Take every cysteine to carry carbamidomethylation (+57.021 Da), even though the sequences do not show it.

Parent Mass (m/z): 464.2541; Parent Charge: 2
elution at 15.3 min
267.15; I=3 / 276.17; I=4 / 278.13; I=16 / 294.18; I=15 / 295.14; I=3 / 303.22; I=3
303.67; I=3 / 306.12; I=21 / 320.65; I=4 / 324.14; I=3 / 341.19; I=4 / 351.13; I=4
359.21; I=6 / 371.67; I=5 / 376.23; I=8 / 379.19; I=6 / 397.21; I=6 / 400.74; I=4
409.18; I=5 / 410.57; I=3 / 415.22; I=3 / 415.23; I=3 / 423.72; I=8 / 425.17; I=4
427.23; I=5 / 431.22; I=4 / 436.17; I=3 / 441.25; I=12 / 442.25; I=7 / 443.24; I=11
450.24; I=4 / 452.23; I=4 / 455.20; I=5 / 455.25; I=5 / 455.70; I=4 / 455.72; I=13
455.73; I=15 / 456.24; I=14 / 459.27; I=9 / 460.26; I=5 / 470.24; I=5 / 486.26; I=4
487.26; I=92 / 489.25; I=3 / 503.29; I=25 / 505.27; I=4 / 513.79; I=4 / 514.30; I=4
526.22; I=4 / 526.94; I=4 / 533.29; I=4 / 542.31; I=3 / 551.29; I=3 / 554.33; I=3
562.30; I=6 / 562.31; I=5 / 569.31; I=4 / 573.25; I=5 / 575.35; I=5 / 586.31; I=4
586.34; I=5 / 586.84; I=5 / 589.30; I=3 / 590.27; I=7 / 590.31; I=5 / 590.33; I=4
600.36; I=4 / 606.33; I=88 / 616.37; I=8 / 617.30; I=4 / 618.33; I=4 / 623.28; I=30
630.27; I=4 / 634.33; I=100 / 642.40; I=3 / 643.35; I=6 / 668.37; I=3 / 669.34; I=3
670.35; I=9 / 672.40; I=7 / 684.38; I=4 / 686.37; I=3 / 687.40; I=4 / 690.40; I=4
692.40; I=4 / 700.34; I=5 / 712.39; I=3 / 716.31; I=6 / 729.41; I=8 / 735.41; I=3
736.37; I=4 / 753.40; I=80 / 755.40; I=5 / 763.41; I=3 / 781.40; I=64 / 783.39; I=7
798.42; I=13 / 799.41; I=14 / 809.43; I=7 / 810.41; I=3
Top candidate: TRTQFFK, fairly high, 95%
Mods: none
Chemical formula: C43H66N12O11
Monoisotopic mass: 926.4974 Da
Precursor mass error: -4.0 ppm
Cleavages seen: 5 of 6
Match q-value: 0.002
Observed mass: 926.494 Da
Order taken from the database: T1-R2
What each peak is: 634.33 -> b5+; 487.26 -> b4+; 606.33 -> a5+; 753.40 -> a6+; 781.40 -> b6+; 294.18 -> y2+; 441.25 -> y3+; 670.35 -> y5+; 809.43 -> y6-NH3+; 470.24 -> b4-NH3+; 455.25 -> precursor-H2O++; 569.31 -> y4+; 276.17 -> y2-H2O+; 341.19 -> b3-H2O+; 617.30 -> b5-NH3+; 551.29 -> y4-H2O+

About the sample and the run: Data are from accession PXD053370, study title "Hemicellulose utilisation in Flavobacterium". Organism of origin: Flavobacterium sp. F52. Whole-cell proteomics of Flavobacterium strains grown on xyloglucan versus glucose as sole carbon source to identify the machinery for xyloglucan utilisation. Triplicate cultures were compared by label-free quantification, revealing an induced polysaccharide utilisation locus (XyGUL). The sample: strain: DSM2064 (UW101); material: whole cells; medium: minimal A medium with glucose. Cleavage enzyme: trypsin. Instrument: Orbitrap Fusion.